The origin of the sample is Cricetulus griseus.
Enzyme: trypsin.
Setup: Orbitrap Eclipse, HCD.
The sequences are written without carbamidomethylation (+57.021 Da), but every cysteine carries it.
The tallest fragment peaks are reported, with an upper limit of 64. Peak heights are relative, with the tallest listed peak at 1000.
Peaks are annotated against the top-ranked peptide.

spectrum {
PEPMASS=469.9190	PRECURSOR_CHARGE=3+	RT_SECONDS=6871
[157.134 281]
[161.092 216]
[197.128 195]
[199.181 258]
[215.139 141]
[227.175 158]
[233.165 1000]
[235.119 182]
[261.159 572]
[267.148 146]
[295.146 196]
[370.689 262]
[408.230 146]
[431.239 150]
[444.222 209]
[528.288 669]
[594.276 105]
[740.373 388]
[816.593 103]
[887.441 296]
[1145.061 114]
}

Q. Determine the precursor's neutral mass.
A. Multiplying (m/z − 1.00728) by 3 gives a neutral mass of 1406.735 Da.

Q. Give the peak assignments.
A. 431.239 y3, 528.288 y4, 740.373 y6, 370.689 y6²⁺, 887.441 y7, 444.222 y7²⁺, 261.159 b2, 408.230 b3, 233.165 a2, 235.119 int PH, 267.148 int FF-CO, 295.146 int FF

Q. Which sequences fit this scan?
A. {"LFFLFPDPHFK": "very high"}

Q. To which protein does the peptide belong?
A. tRNA (guanine-N(7)-)-methyltransferase (Mettl1, A0A9J7F300), residues 257 to 267.